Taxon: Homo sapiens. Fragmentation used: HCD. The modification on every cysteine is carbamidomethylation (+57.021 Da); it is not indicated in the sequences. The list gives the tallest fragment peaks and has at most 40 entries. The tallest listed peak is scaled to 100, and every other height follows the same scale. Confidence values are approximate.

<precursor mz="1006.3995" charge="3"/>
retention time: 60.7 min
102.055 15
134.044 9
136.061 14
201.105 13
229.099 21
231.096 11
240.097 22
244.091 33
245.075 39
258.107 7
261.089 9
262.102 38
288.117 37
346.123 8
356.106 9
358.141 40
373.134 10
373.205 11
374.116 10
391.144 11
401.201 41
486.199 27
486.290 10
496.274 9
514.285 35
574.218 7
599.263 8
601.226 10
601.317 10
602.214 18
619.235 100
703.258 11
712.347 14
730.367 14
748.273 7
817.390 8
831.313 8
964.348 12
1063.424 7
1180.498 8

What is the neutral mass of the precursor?
3016.177 Da, found by subtracting 1.00728 from the m/z and multiplying the difference by 3.

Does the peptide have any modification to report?
Yes, namely oxidation on M10.

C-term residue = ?
Aspartate [D].

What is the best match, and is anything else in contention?
TGEILSESSM[+15.9949]ENDDEATEVTDEPMEQD
Estimated probability: 99%

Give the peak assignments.
ion	m/z
imm E	102.055
y1	134.044
int PM-CO	201.105
int PM	229.099
int TE	231.096
int EQ-H2O	240.097
y2-H2O	244.091
y2-NH3	245.075
int EQ	258.107
int ME	261.089
y2	262.102
b3	288.117
int TDE	346.123
int EPM	358.141
y3-H2O	373.134
a4	373.205
y3-NH3	374.116
y3	391.144
b4	401.201
int PMEQ	486.199
a5	486.290
b5-H2O	496.274
b5	514.285
y5-H2O	601.226
b6	601.317
y5-NH3	602.214
y5	619.235
b7-H2O	712.347
y6	748.273
b8	817.390
y8	964.348
y9	1063.424
b11	1180.498

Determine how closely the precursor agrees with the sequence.
The m/z calculates to 1006.4009, so the error is -1.4 ppm.

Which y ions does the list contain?
y1, y2, y3, y5, y6, y8 and y9.

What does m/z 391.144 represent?
Assignment for m/z 391.144: y3, i.e. the last 3 residues (EQD), charge 1+.

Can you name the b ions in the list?
b3, b4, b5, b6, b8 and b11.